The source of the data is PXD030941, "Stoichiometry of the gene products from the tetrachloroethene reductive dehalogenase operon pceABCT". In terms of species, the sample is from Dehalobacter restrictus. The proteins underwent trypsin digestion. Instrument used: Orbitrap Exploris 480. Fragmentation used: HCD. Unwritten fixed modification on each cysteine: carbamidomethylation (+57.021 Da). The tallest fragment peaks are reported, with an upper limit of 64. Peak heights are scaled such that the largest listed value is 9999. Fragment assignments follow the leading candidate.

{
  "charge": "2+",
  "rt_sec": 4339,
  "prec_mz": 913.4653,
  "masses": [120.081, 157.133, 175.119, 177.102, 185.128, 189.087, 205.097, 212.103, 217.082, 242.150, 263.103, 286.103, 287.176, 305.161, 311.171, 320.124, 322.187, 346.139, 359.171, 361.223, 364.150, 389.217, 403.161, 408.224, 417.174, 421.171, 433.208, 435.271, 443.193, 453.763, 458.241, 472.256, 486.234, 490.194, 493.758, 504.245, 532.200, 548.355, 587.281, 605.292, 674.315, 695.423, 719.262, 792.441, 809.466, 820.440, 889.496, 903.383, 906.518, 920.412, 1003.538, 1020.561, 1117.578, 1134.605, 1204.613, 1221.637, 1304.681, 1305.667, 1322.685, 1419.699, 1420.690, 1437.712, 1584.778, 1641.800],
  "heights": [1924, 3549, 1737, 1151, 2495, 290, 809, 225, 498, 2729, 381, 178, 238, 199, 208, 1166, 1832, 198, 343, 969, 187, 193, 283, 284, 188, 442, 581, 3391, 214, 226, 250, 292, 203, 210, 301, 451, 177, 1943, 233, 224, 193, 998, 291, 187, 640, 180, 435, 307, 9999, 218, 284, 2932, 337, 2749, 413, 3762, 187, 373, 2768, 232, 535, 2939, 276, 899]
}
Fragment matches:
| m/z | ion |
|---|---|
| 175.119 | y1 +R |
| 322.187 | y2 +F |
| 435.271 | y3 +L |
| 548.355 | y4 +I |
| 695.423 | y5 +F |
| 809.466 | y6 +N |
| 906.518 | y7 +P |
| 1020.561 | y8 +N |
| 1134.605 | y9 +N |
| 1221.637 | y10 +S |
| 1322.685 | y11 +T |
| 1437.712 | y12 +D |
| 1584.778 | y13 +F |
| 1641.800 | y14 +G |
| 185.128 | b2 +AL |
| 242.150 | b3 +G |
| 389.217 | b4 +F |
| 504.245 | b5 +D |
| 605.292 | b6 +T |
| 920.412 | b9 +SNN |
| 305.161 | y2-NH3 |
| 792.441 | y6-NH3 |
| 889.496 | y7-NH3 |
| 1003.538 | y8-NH3 |
| 1117.578 | y9-NH3 |
| 1204.613 | y10-NH3 |
| 1304.681 | y11-H2O |
| 1305.667 | y11-NH3 |
| 1419.699 | y12-H2O |
| 1420.690 | y12-NH3 |
| 486.234 | b5-H2O |
| 587.281 | b6-H2O |
| 674.315 | b7-H2O |
| 903.383 | b9-NH3 |
| 157.133 | a2 |
| 361.223 | a4 |
| 177.102 | internal GF-CO |
| 189.087 | internal TS |
| 205.097 | internal GF |
| 212.103 | internal NP |
| 217.082 | internal DT |
| 263.103 | internal FD |
| 320.124 | internal GFD |
| 346.139 | internal FDT-H2O |
| 359.171 | internal PNF |
| 364.150 | internal FDT |
| 417.174 | internal TSNN |
| 421.171 | internal GFDT |
| 433.208 | internal LGFD |
| 472.256 | internal PNFI |
| 120.081 | F immonium |
Best match: ALGFDTSNNPNFILFR
Estimated confidence: secure
Modified residues: none; Monoisotopic mass: 1824.9159 Da; Explained intensity: 95%; Bond coverage: 14 of 15; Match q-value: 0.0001; Protein match: Pyridoxamine 5'-phosphate oxidase N-terminal domain-containing protein (GQ588_03615, A0A857DH02); Precursor neutral mass: 1824.916 Da; Order not shown by the fragments: A1-L2